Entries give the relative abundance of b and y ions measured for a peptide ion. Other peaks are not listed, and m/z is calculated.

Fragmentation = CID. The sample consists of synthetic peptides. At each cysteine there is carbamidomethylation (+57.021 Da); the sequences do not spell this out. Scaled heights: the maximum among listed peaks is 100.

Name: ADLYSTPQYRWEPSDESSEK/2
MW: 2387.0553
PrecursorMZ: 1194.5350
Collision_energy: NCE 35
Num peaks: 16
450.219 16 y4
579.262 36 y5
694.289 8 y6
869.389 40 y14 2+
878.374 100 y8
919.913 20 y15 2+
963.429 32 y16 2+
1007.416 8 y9
1044.961 20 y17 2+
1349.597 12 y11
1381.654 8 b11
1510.696 64 b12
1512.660 68 y12
1737.771 20 y14
1809.808 16 b15
1938.850 4 b16

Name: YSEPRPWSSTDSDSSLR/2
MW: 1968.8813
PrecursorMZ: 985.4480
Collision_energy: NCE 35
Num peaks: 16
462.267 31 y4
633.299 4 b5
664.326 31 y6
669.302 2 y12 2+
779.353 3 y7
795.879 100 y14 2+
798.334 1 b14 2+
860.400 1 y15 2+
880.401 1 y8
916.431 2 b7
967.433 13 y9
1054.465 3 y10
1306.570 29 b11
1337.597 14 y12
1508.629 25 b13
1795.777 2 b16

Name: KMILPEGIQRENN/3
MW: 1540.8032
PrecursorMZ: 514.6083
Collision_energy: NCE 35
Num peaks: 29
243.659 2 b4 2+
247.104 7 y2
260.143 2 b2
292.185 2 b5 2+
330.657 15 y5 2+
356.707 6 b6 2+
373.227 8 b3
376.146 7 y3
385.217 12 b7 2+
387.199 8 y6 2+
415.709 21 y7 2+
441.760 44 b8 2+
480.231 4 y8 2+
486.311 53 b4
505.789 38 b9 2+
528.757 18 y9 2+
532.247 24 y4
583.839 31 b10 2+
585.299 7 y10 2+
641.841 17 y11 2+
648.361 56 b11 2+
660.306 66 y5
705.382 100 b12 2+
707.361 7 y12 2+
712.406 15 b6
769.428 44 b7
773.390 2 y6
830.411 3 y7
882.512 10 b8

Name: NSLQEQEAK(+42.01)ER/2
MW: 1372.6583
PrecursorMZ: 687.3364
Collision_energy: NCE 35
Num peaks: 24
202.082 5 b2
304.162 29 y2
315.166 32 b3
337.677 2 y5 2+
401.706 2 y6 2+
443.225 20 b4
474.267 64 y3
530.257 23 y8 2+
535.759 5 b9 2+
545.304 67 y4
572.267 30 b5
586.799 88 y9 2+
600.281 16 b10 2+
630.315 29 y10 2+
674.347 46 y5
700.326 8 b6
802.405 66 y6
829.369 22 b7
900.406 28 b8
931.448 100 y7
1059.506 89 y8
1070.511 23 b9
1172.591 10 y9
1199.554 13 b10

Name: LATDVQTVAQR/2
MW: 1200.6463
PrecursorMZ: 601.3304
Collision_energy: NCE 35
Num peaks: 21
175.119 3 y1
185.128 5 b2
286.176 8 b3
303.178 19 y2
374.215 95 y3
401.203 16 b4
473.283 32 y4
500.271 74 b5
509.270 63 y9 2+
544.788 8 y10 2+
574.331 56 y5
628.330 19 b6
702.389 100 y6
729.378 10 b7
801.458 26 y7
828.446 27 b8
899.483 10 b9
916.485 19 y8
1017.532 27 y9
1027.542 8 b10
1088.569 2 y10

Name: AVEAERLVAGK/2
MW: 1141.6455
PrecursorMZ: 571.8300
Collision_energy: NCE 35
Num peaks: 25
171.113 7 b2
204.134 24 y2
275.171 48 y3
300.155 6 b3
328.672 2 b6 2+
371.193 6 b4
374.240 11 y4
385.214 1 b7 2+
386.737 2 y7 2+
422.256 31 y8 2+
434.748 2 b8 2+
470.267 2 b9 2+
487.324 100 y5
498.777 2 b10 2+
500.235 5 b5
536.311 28 y10 2+
643.425 25 y6
656.336 12 b6
769.420 22 b7
772.468 19 y7
843.505 33 y8
868.489 87 b8
939.526 63 b9
972.547 49 y9
996.547 30 b10

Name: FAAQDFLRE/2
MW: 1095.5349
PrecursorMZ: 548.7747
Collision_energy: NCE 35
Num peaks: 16
219.113 41 b2
290.150 19 b3
304.162 32 y2
404.203 5 y6 2+
417.246 24 y3
418.208 22 b4
439.722 38 y7 2+
475.248 100 b8 2+
533.235 38 b5
564.314 32 y4
679.341 73 y5
680.304 30 b6
793.388 16 b7
807.400 38 y6
878.437 97 y7
949.489 19 b8

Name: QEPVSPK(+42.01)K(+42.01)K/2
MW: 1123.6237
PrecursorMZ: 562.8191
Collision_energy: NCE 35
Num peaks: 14
258.108 22 b2
317.218 3 y2
336.208 1 y5 2+
355.161 1 b3
434.269 99 y7 2+
454.230 4 b4
487.324 1 y3
498.790 1 y8 2+
541.262 5 b5
584.377 55 y4
671.409 100 y5
770.477 3 y6
867.530 72 y7
978.525 2 b8